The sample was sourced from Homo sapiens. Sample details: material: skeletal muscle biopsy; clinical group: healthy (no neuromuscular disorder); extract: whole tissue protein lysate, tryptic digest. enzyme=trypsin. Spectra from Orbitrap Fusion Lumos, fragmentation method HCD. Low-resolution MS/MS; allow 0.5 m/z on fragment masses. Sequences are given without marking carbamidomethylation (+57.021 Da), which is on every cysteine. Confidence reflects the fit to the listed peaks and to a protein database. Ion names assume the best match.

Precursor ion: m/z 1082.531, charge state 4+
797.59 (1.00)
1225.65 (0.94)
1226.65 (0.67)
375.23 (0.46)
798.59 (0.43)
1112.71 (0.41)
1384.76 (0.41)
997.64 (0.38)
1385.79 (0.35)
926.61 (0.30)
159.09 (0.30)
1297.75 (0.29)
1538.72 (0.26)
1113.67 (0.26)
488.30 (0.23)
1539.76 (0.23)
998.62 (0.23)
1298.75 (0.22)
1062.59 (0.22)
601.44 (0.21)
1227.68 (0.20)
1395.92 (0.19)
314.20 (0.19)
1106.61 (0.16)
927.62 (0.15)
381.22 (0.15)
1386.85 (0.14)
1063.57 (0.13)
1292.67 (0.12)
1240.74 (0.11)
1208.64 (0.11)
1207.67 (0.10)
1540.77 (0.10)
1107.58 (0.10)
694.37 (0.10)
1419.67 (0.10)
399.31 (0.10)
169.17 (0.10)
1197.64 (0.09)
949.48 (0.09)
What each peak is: {"y3": 375.23, "y4": 488.30, "y5": 601.44, "y7": 797.59, "y7++": 399.31, "y8": 926.61, "y9": 997.64, "y10": 1112.71, "y11": 1240.74, "y12": 1297.75, "y13": 1384.76, "b8": 949.48, "b9": 1062.59, "b10": 1225.65, "b13": 1538.72, "b3-NH3": 314.20, "b10-H2O": 1207.67, "b10-NH3": 1208.64, "b12-H2O": 1419.67, "a10": 1197.64, "immonium W": 159.09, "y7 isotope": 798.59, "y8 isotope": 927.62, "y9 isotope": 998.62, "b9 isotope": 1063.57, "y10 isotope": 1113.67, "b10 isotope": 1226.65, "y12 isotope": 1298.75, "y13 isotope": 1385.79, "b13 isotope": 1539.76}
Candidate peptides:
  KSDLFQDDLYPDTPGPEPALEADEWLSGQDAEPVLISLR (high, 90%)
Elemental formula: C193H292N46O67
Calculated mass: 4326.0856 Da
Cleavages seen: 14 of 38
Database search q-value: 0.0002
Neutral mass: 4326.095 Da